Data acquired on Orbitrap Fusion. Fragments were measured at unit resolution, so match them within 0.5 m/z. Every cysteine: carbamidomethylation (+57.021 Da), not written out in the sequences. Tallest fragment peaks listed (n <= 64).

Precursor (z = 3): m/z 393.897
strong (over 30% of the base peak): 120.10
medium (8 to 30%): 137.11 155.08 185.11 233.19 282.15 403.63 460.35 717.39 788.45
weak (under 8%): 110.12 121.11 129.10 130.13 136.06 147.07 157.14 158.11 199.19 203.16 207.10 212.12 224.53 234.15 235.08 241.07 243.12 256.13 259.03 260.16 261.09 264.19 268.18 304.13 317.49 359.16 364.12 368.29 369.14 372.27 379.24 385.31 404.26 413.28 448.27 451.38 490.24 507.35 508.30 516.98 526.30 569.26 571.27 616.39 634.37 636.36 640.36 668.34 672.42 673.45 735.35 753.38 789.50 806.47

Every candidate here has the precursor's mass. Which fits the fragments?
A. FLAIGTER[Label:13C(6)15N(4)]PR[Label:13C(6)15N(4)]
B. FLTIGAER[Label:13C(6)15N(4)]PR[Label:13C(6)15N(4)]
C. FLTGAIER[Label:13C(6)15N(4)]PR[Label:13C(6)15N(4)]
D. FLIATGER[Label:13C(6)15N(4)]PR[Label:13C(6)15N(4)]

Selected: D, FLIATGER[Label:13C(6)15N(4)]PR[Label:13C(6)15N(4)].

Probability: 99%
Marked peaks:
- 185.11: y1
- 282.15: y2
- 448.27: y3
- 634.37: y5
- 735.35: y6
- 806.47: y7
- 403.63: y7^2
- 460.35: y8^2
- 261.09: b2
- 717.39: y6-H2O
- 788.45: y7-H2O
- 233.19: a2
- 120.10: F immonium
- 789.50: y7-H2O M+1